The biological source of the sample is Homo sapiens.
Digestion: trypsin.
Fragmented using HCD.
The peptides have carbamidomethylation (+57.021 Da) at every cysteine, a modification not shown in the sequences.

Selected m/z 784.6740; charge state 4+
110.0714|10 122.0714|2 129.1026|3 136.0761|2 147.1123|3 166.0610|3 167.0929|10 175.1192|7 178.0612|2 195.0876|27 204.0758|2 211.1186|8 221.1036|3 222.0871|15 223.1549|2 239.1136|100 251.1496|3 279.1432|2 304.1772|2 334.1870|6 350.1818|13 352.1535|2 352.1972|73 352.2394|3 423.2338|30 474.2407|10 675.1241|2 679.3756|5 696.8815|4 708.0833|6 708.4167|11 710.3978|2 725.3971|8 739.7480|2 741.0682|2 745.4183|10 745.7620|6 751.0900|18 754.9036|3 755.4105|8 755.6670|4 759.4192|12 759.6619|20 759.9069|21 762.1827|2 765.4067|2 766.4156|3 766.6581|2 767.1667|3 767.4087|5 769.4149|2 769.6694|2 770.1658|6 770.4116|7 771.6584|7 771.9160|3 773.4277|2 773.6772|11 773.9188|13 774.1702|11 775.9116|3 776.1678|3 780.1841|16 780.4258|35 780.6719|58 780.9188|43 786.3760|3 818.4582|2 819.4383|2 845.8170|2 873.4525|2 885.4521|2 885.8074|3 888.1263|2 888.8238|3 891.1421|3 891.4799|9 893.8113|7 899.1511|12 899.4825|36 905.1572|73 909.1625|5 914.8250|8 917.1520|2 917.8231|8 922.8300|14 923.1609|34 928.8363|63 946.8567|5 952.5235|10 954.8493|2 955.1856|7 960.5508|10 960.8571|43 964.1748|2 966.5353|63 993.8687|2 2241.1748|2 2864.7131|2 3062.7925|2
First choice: THLAPYSDELRQRLAARLEALKENGGAR
Confidence: highly likely
PTMs: none
Calculated mass: 3134.6697 Da
Share of listed intensity explained: 56%
Measured neutral mass: 3134.667 Da
Order taken from the database: P5-Y6, S7-D8, L10-E19, A20-E23, N24-G26
Ion assignments:
110.0714,Imm-H
136.0761,Imm-Y
175.1192,y1
211.1186,a2
221.1036,b2-18
223.1549,internal HL-28
239.1136,b2
251.1496,internal HL
334.1870,b3-18
352.1972,b3
423.2338,b4
474.2407,y5
696.8815,y25(4+)
708.0833,y19(3+)
708.4167,y19(3+) 13C
741.0682,b19(3+)
751.0900,y20(3+)
759.4192,y27(4+)
780.1841,parent-18(4+)
780.4258,parent-17(4+)
780.6719,parent-17(4+) 13C
780.9188,parent-17(4+) 13C2
818.4582,y22(3+)
905.1572,y24(3+)
928.8363,y25(3+)
964.1748,b26(3+)
966.5353,y26(3+)